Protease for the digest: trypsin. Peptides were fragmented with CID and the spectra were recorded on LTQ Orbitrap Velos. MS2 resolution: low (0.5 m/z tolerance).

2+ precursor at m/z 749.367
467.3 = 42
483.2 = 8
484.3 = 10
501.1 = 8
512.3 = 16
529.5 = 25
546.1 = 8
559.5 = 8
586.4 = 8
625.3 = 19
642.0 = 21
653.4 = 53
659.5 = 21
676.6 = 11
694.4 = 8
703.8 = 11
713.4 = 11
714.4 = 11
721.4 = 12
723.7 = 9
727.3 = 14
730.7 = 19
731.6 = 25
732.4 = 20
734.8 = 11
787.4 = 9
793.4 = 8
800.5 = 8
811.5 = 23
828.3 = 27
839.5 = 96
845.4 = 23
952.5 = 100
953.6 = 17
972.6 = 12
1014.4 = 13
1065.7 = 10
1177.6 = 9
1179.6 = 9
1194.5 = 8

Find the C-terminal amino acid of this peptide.
Residue: arginine (R).

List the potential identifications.
FGNNILWWYER, 0.99

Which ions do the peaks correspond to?
467.3 y3, 653.4 y4, 659.5 b6, 839.5 y5, 952.5 y6, 953.6 y6 iso1, 1065.7 y7, 1177.6 b9-NH3, 1179.6 y8, 1194.5 b9

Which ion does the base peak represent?
m/z 952.5 is assigned as y6, that is, the last 6 residues (LWWYER), charge 1+.

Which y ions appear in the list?
y3, y4, y5, y6, y7 and y8.

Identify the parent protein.
Uncharacterized protein (BN1708_007855, A0A0G4MWD3), residues 892 to 902 (other genes whose proteins hold it: 5).